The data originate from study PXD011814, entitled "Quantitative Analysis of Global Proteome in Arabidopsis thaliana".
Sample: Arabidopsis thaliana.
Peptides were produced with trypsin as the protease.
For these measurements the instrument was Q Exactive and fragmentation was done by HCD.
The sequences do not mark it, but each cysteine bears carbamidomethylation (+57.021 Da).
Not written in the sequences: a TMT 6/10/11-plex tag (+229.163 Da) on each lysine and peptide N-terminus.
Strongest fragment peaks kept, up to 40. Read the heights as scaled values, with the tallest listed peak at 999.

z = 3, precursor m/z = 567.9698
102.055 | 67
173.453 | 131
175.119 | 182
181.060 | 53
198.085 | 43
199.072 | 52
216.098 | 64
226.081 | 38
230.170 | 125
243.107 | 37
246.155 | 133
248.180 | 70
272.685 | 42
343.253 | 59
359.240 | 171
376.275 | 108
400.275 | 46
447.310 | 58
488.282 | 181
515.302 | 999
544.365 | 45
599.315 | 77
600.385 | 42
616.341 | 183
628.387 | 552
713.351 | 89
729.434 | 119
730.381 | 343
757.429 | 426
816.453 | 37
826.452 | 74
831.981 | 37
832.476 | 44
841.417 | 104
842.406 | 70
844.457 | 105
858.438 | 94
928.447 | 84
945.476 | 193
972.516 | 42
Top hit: IGDLESQNQELAR (0.99)
PTMs: only the fixed ones | Explained intensity: 85% | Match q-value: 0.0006 | Residues whose order the peaks leave open: none
Ion assignments:
ion	m/z
E immonium	102.06
y1	175.12
int SQ-H2O	198.09
int SQ	216.10
whole tag	230.17
int QN	243.11
y2	246.16
b1	343.25
y3	359.24
b2	400.28
y4	488.28
b3	515.30
y5-NH3	599.32
y5	616.34
b4	628.39
y6-NH3	713.35
a5	729.43
y6	730.38
b5	757.43
b6-H2O	826.45
y7-NH3	841.42
b6	844.46
y7	858.44
y8-NH3	928.45
y8	945.48
b7	972.52